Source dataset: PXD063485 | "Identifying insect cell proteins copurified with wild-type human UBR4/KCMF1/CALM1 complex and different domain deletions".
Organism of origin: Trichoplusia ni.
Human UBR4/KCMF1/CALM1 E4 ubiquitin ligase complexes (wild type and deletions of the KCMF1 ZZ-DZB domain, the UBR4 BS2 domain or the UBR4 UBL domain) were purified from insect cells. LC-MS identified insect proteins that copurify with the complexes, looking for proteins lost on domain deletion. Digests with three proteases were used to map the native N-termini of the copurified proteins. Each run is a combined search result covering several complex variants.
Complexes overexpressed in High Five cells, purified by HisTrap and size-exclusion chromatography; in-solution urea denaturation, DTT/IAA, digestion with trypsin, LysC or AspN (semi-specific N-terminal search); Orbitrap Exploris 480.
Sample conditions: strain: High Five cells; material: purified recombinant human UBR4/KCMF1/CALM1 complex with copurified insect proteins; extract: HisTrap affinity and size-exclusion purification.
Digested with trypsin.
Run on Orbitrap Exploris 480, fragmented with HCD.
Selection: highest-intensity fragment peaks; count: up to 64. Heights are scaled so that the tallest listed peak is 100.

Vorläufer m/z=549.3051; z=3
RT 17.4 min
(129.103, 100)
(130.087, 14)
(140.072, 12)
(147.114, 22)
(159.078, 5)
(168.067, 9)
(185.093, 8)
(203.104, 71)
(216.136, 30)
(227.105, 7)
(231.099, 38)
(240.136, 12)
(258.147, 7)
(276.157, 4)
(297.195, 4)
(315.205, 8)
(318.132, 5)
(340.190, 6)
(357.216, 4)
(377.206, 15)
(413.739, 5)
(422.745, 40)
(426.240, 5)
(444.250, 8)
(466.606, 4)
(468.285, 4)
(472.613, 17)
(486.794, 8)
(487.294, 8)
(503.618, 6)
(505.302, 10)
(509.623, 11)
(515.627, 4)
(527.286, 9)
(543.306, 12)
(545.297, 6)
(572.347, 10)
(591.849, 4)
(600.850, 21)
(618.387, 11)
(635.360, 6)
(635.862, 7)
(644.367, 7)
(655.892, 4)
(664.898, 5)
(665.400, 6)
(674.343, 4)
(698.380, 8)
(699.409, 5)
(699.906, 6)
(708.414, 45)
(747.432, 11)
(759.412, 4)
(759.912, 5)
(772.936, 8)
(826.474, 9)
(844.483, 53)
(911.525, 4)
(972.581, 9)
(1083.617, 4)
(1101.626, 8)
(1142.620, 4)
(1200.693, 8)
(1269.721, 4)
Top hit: TESKVEKPEIKTEK (confident, 99%)
Mods: none
Monoisotopic mass: 1644.8934 Da
Precursor mass error: +0.0 ppm
Explained intensity: 87%
Backbone bonds with an ion: 13 of 13
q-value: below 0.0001
Observed mass: 1644.893 Da
Order not shown by the fragments: none
Ions assigned:
129.103,y1-H2O
203.104,a2
844.483,y7
708.414,y12++
422.745,y7++
231.099,b2
216.136,int SK
147.114,y1
600.850,y10++
472.613,y12+++
377.206,y3
130.087,y1-NH3
543.306,precursor-H2O+++
747.432,y6
618.387,y5
505.302,y4
972.581,y8
826.474,y7-H2O
527.286,b5-H2O
487.294,y4-H2O
698.380,int PEIKTE
772.936,y13++
486.794,y8++
1200.693,y10
1101.626,y9
444.250,int ESKV
315.205,int SKV
227.105,int PE
635.862,b11++ isotope
258.147,y2-H2O
665.400,y11++ isotope
635.360,b11++
340.190,int PEI
545.297,b5
699.906,y12-NH3++
318.132,b3
664.898,y11++
413.739,y7-H2O++
699.409,y12-H2O++
674.343,b6
1083.617,y9-H2O
1269.721,b11
297.195,int SKV-H2O
591.849,y10-H2O++
276.157,y2
468.285,int KPEI
357.216,int KVE
655.892,y11-H2O++
515.627,y13+++